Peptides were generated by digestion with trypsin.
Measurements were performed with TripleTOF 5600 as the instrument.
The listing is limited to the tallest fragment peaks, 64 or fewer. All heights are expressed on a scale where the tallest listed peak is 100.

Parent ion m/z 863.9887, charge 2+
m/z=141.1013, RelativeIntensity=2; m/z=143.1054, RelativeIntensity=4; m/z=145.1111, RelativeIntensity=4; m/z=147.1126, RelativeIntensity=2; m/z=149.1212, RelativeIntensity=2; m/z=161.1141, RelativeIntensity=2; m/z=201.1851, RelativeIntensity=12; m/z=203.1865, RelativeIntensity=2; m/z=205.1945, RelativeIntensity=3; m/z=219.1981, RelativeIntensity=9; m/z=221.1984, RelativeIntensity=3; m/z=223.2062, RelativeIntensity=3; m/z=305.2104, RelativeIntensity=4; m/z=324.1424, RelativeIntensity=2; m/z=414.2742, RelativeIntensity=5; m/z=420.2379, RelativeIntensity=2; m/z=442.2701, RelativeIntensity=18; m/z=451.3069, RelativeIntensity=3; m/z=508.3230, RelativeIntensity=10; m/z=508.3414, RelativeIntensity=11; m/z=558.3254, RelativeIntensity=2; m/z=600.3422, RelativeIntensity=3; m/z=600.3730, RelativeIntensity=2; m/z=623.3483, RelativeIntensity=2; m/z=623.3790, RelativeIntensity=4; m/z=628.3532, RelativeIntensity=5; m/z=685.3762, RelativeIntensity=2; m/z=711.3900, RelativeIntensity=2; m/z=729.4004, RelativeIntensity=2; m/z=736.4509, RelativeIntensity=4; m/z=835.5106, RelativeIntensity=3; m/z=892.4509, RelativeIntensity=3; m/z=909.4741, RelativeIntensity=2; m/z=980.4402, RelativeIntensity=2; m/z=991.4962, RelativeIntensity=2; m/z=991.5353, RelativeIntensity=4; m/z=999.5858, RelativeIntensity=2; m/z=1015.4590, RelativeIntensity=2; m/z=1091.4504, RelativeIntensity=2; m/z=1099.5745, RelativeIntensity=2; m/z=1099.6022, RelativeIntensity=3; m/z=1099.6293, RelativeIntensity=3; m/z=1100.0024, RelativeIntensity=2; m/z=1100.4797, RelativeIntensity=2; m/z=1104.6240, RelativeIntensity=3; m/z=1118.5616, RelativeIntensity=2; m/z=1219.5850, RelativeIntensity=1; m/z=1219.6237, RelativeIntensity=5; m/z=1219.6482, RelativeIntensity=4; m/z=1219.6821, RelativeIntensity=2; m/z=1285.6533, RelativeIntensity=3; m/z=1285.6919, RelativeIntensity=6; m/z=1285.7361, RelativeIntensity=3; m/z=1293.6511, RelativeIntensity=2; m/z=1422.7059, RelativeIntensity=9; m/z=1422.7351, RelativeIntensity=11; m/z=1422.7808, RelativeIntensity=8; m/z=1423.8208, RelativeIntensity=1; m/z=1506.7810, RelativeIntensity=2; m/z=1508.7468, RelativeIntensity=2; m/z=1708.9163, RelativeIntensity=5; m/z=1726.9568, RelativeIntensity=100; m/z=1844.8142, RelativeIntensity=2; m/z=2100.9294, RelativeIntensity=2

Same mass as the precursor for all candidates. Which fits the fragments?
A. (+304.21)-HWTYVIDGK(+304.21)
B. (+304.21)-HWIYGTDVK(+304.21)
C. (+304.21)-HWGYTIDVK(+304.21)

A

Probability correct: 99%
Annotated peaks: a1 (414.27), b1 (442.27), y2 (508.34), y3 (623.38), b2 (628.35), b3-H2O (711.39), b3 (729.40), y4 (736.45), y5 (835.51), b4 (892.45), b5 (991.54), y7 (1099.63), b6 (1104.62), b7 (1219.65), y8 (1285.69)